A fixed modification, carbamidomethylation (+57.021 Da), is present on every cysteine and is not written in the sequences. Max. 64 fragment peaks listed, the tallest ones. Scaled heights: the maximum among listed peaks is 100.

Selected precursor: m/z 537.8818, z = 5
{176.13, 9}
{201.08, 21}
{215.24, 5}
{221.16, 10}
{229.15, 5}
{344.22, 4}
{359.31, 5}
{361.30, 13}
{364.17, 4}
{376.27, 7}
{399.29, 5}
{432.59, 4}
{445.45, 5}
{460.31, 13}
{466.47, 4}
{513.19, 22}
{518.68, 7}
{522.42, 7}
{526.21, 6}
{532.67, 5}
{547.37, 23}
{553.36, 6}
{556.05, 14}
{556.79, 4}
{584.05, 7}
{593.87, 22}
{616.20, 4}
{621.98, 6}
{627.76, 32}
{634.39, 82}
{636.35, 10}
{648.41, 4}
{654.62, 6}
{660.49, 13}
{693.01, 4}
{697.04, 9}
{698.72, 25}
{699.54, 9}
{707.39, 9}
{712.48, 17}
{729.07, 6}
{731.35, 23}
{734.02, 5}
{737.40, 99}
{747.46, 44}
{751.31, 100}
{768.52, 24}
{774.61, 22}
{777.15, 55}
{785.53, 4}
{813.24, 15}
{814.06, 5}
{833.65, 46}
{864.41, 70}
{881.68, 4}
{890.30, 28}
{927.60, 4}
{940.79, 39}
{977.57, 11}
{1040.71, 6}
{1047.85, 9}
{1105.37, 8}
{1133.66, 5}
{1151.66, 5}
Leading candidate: FTDIDDVTLIEKEREIAAINSHR
Estimated confidence: 99%
Elemental formula: C116H189N33O40
Bonds covered: 15 of 22
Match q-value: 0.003
Precursor neutral mass: 2684.373 Da
Residues whose order the peaks leave open: F1-T2, R14-I16, A17-I19, S21-R23
Peak annotations:
{176.13, 9} <unassigned>
{201.08, 21} <unassigned>
{215.24, 5} <unassigned>
{221.16, 10} <a_2>
{229.15, 5} <unassigned>
{344.22, 4} <unassigned>
{359.31, 5} <unassigned>
{361.30, 13} <unassigned>
{364.17, 4} <b_3>
{376.27, 7} <unassigned>
{399.29, 5} <y_3>
{432.59, 4} <unassigned>
{445.45, 5} <unassigned>
{460.31, 13} <unassigned>
{466.47, 4} <unassigned>
{513.19, 22} <y_4>
{518.68, 7} <unassigned>
{522.42, 7} <unassigned>
{526.21, 6} <unassigned>
{532.67, 5} <unassigned>
{547.37, 23} <unassigned>
{553.36, 6} <unassigned>
{556.05, 14} <y_14^3+>
{556.79, 4} <unassigned>
{584.05, 7} <y_10^2+>
{593.87, 22} <y_15^3+>
{616.20, 4} <unassigned>
{621.98, 6} <unassigned>
{627.76, 32} <y_16^3+>
{634.39, 82} <unassigned>
{636.35, 10} <unassigned>
{648.41, 4} <y_11^2+>
{654.62, 6} <unassigned>
{660.49, 13} <y_17^3+>
{693.01, 4} <unassigned>
{697.04, 9} <unassigned>
{698.72, 25} <y_18^3+>
{699.54, 9} <unassigned>
{707.39, 9} <b_6>
{712.48, 17} <y_12^2+>
{729.07, 6} <unassigned>
{731.35, 23} <unassigned>
{734.02, 5} <unassigned>
{737.40, 99} <y_19^3+>
{747.46, 44} <unassigned>
{751.31, 100} <b_13-18^2+ or y_7-17>
{768.52, 24} <y_7>
{774.61, 22} <unassigned>
{777.15, 55} <y_13^2+>
{785.53, 4} <unassigned>
{813.24, 15} <y_21^3+>
{814.06, 5} <unassigned>
{833.65, 46} <y_14^2+>
{864.41, 70} <y_8-17>
{881.68, 4} <unassigned>
{890.30, 28} <y_15^2+>
{927.60, 4} <unassigned>
{940.79, 39} <y_16^2+>
{977.57, 11} <unassigned>
{1040.71, 6} <unassigned>
{1047.85, 9} <y_18^2+>
{1105.37, 8} <y_19^2+>
{1133.66, 5} <b_10>
{1151.66, 5} <unassigned>

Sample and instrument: Proteins were digested with trypsin. Acquisition was done on Orbitrap Fusion Lumos. Fragment m/z values are accurate only to about 0.5.